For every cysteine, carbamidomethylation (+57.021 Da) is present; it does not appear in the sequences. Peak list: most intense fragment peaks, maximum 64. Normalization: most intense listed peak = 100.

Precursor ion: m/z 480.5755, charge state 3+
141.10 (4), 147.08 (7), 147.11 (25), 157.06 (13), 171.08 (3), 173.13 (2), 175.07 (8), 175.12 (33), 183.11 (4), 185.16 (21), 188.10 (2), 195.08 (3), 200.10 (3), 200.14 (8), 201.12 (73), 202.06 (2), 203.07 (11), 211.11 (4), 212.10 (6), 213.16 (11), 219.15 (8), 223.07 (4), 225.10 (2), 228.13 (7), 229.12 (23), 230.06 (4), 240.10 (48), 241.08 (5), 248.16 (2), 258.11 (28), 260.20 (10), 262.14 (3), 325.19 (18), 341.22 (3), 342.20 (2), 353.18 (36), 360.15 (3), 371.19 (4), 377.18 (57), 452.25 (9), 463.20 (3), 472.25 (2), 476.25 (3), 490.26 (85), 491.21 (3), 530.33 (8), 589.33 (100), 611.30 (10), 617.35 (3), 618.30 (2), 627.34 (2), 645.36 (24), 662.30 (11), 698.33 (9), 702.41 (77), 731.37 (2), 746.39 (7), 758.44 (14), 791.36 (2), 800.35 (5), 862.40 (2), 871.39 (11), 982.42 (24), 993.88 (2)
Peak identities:
ion	m/z
a(2)	201.12
y(1)	147.11
y(9)-NH3	982.42
b(2)	229.12
y(8)	871.39
y(7)	800.35
b(2)-H2O	211.11
y(2)	248.16
b(3)	342.20
Proposed peptides:
- DLLVQAGDEHNTK (very strong)
Elemental formula: C60H98N18O23 | Calculated mass: 1438.7052 Da | Intensity explained: 18% | Bonds covered: 6 of 12 | Neutral mass: 1438.705 Da

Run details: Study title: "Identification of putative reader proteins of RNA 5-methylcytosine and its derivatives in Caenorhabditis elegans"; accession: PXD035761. The sample material stems from Caenorhabditis elegans. Conditions of this sample: material: whole worm lysate, RNA bait pulldown; time: gravid adult; medium: NGM plates with E. coli HB101. The protease used was trypsin. Recorded on Q Exactive. Fragment m/z values are singly charged equivalents where a charge could be assigned, and as recorded otherwise.